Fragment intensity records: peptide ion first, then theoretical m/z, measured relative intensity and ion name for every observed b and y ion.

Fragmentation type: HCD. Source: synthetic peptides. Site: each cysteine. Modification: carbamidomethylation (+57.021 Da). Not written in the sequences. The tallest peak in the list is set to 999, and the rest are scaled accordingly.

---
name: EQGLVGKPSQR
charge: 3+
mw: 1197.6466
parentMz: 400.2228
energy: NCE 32
mz_values: [175.119, 244.135, 258.108, 303.178, 308.182, 315.130, 336.693, 386.227, 390.210, 442.769, 471.280, 487.262, 615.357, 672.379, 771.447]
intensity_values: [90, 120, 12, 18, 44, 10, 90, 150, 78, 20, 82, 999, 40, 266, 80]
assignment: ["y1+", "y4++", "b2+", "y2+", "y5++", "b3+", "y6++", "y7++", "y3+", "y8++", "y9++", "y4+", "y5+", "y6+", "y7+"]

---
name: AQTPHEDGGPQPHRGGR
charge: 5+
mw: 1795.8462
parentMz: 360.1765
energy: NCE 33
mz_values: [175.119, 194.779, 200.103, 223.135, 227.130, 232.140, 289.162, 291.665, 301.151, 302.167, 321.174, 340.191, 404.220, 445.263, 447.191, 452.747, 467.224, 481.257, 499.575, 509.768, 567.282, 582.322, 631.803, 679.375, 700.332, 893.375]
intensity_values: [58, 1, 78, 30, 24, 11, 144, 138, 7, 18, 2, 999, 59, 15, 44, 96, 47, 32, 3, 157, 56, 14, 62, 16, 10, 9]
assignment: ["y1+", "y5+++", "b2+", "y4++", "y6+++", "y2+", "y3+", "y5++", "b3+", "y8+++", "y9+++", "y6++", "y7++", "y4+", "b9++", "y8++", "y13+++", "y9++", "y14+++", "y10++", "y11++", "y5+", "y12++", "y6+", "y13++", "b9+"]

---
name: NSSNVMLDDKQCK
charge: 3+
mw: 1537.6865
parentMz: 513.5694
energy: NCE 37
mz_values: [147.113, 202.082, 282.152, 289.114, 307.143, 339.666, 397.179, 435.202, 453.721, 519.241, 563.297, 568.776, 678.324, 793.351, 906.435, 1037.475]
intensity_values: [367, 999, 104, 71, 379, 391, 96, 257, 408, 519, 399, 200, 430, 943, 846, 719]
assignment: ["y1+", "b2+", "y4++", "b3+", "y2+", "y5++", "y6++", "y3+", "y7++", "y8++", "y4+", "y9++", "y5+", "y6+", "y7+", "y8+"]

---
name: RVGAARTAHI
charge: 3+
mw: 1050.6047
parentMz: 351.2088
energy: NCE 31
mz_values: [132.102, 256.177, 269.161, 306.190, 313.198, 334.696, 340.198, 356.714, 370.214, 384.235, 392.233, 441.246, 448.259, 455.272, 460.762, 668.384, 712.421, 783.458, 796.442]
intensity_values: [266, 23, 116, 363, 151, 186, 40, 608, 289, 200, 999, 27, 26, 108, 667, 24, 30, 219, 44]
assignment: ["y1+", "b2+", "y2+", "b6++", "b3+", "y6++", "y3+", "b7++", "y7++", "b4+", "b8++", "y4+", "y9++", "b5+", "b9++", "y6+", "b7+", "b8+", "y8+"]

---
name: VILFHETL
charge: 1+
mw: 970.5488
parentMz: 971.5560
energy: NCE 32
mz_values: [132.102, 213.160, 326.244, 473.312, 499.251, 610.371, 646.320, 739.414, 759.404, 840.461]
intensity_values: [29, 589, 562, 107, 999, 556, 280, 656, 191, 218]
assignment: ["y1+", "b2+", "b3+", "b4+", "y4+", "b5+", "y5+", "b6+", "y6+", "b7+"]

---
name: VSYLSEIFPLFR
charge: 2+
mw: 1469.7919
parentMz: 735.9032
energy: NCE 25
mz_values: [175.119, 187.108, 322.187, 350.171, 463.255, 532.324, 550.287, 561.321, 642.853, 679.330, 679.393, 686.369, 792.414, 792.477, 921.519, 939.482, 1008.551, 1121.635, 1284.699, 1371.731]
intensity_values: [40, 51, 30, 284, 111, 344, 101, 41, 118, 95, 546, 21, 41, 444, 489, 29, 999, 214, 78, 27]
assignment: ["y1+", "b2+", "y2+", "b3+", "b4+", "y4+", "b5+", "y9++", "y10++", "b6+", "y5+", "y11++", "b7+", "y6+", "y7+", "b8+", "y8+", "y9+", "y10+", "y11+"]

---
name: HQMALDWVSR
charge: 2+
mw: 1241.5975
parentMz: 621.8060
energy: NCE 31
mz_values: [175.119, 262.151, 266.125, 361.219, 388.208, 397.165, 423.727, 468.202, 534.750, 547.299, 553.277, 581.286, 662.326, 696.313, 775.410, 846.447, 882.393, 977.487, 981.461, 1068.493, 1105.546]
intensity_values: [119, 66, 719, 58, 4, 99, 3, 77, 3, 577, 34, 31, 183, 95, 149, 353, 25, 999, 16, 8, 426]
assignment: ["y1+", "y2+", "b2+", "y3+", "y6++", "b3+", "y7++", "b4+", "b9++", "y4+", "y9++", "b5+", "y5+", "b6+", "y6+", "y7+", "b7+", "y8+", "b8+", "b9+", "y9+"]

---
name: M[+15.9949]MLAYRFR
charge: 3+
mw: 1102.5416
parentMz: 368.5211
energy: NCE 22
mz_values: [175.119, 239.648, 279.083, 321.180, 322.187, 356.698, 392.167, 413.240, 478.760]
intensity_values: [25, 7, 35, 83, 33, 608, 19, 999, 493]
assignment: ["y1+", "y3++", "b2+", "y4++", "y2+", "y5++", "b3+", "y6++", "y7++"]

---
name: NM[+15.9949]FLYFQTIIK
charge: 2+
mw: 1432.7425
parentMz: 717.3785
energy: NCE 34
mz_values: [147.113, 260.197, 262.086, 373.281, 409.154, 474.329, 522.238, 602.387, 685.301, 749.456, 912.519, 1025.603, 1172.671]
intensity_values: [144, 166, 999, 96, 401, 188, 225, 126, 19, 362, 583, 322, 295]
assignment: ["y1+", "y2+", "b2+", "y3+", "b3+", "y4+", "b4+", "y5+", "b5+", "y6+", "y7+", "y8+", "y9+"]

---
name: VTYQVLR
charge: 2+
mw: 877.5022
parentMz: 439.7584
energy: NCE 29
mz_values: [175.119, 201.123, 258.169, 288.203, 339.700, 387.271, 390.224, 492.245, 515.330, 678.393, 779.441]
intensity_values: [124, 197, 3, 76, 59, 240, 10, 14, 418, 999, 559]
assignment: ["y1+", "b2+", "y4++", "y2+", "y5++", "y3+", "y6++", "b4+", "y4+", "y5+", "y6+"]

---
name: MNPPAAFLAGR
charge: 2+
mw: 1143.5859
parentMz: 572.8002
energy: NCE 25
mz_values: [175.119, 232.140, 246.091, 303.178, 343.143, 401.732, 416.262, 440.196, 450.259, 507.280, 563.330, 634.367, 705.404, 802.457, 899.510, 1013.553]
intensity_values: [5, 1, 76, 5, 8, 25, 4, 2, 999, 18, 6, 10, 10, 72, 118, 7]
assignment: ["y1+", "y2+", "b2+", "y3+", "b3+", "y8++", "y4+", "b4+", "y9++", "y10++", "y5+", "y6+", "y7+", "y8+", "y9+", "y10+"]

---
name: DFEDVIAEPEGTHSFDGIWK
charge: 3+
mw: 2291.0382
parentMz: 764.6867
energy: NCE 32
mz_values: [147.113, 263.103, 333.192, 392.145, 495.246, 503.298, 507.172, 574.280, 606.241, 687.328, 751.849, 787.368, 843.910, 852.425, 893.444, 989.484, 1090.532, 1147.553, 1373.648, 1573.728]
intensity_values: [209, 433, 203, 248, 35, 133, 391, 35, 147, 999, 47, 321, 275, 115, 51, 107, 48, 131, 379, 49]
assignment: ["y1+", "b2+", "y2+", "b3+", "y8++", "y4+", "b4+", "y10++", "b5+", "y12++", "y13++", "y14++", "y15++", "y7+", "y16++", "y8+", "y9+", "y10+", "y12+", "y14+"]

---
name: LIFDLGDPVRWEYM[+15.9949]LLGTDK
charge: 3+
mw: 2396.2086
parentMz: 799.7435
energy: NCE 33
mz_values: [147.113, 227.175, 262.140, 363.187, 374.244, 420.209, 489.271, 533.293, 646.377, 812.414, 869.927, 898.438, 954.980, 956.476, 1012.493, 1086.027]
intensity_values: [219, 863, 191, 176, 86, 380, 196, 217, 107, 905, 107, 443, 391, 133, 313, 999]
assignment: ["y1+", "b2+", "y2+", "y3+", "b3+", "y4+", "b4+", "y5+", "y6+", "y13++", "y14++", "y15++", "y16++", "y8+", "y17++", "y18++"]

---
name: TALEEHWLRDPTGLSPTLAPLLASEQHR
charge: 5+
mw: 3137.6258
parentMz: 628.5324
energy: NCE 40
mz_values: [173.092, 175.119, 220.622, 285.143, 286.176, 328.659, 350.861, 364.178, 415.219, 420.720, 440.236, 477.262, 478.268, 525.788, 544.261, 561.307, 568.796, 569.279, 569.621, 601.972, 626.309, 656.311, 674.836, 681.320, 725.360, 727.348, 753.870, 810.412, 840.432, 853.928, 867.400, 902.455, 952.979, 953.516, 980.484, 1009.521, 1050.569, 1121.606, 1136.585, 1251.612, 1506.734]
intensity_values: [417, 390, 8, 16, 130, 85, 70, 96, 59, 126, 274, 56, 12, 384, 40, 94, 21, 172, 10, 10, 248, 633, 31, 101, 81, 999, 326, 155, 698, 186, 83, 33, 47, 242, 37, 24, 501, 81, 23, 74, 27]
assignment: ["b2+", "y1+", "y3++", "y4++", "b3+", "y5++", "y9+++", "y6++", "b4+", "y7++", "y3+", "y8++", "y13+++", "y9++", "b5+", "y10++", "b9++", "y4+", "b15+++", "b16+++", "b10++", "y5+", "b11++", "b6+", "b12++", "y6+", "b13++", "b14++", "y7+", "b15++", "b7+", "b16++", "b17++", "y8+", "b8+", "b18++", "y9+", "y10+", "b9+", "b10+", "b13+"]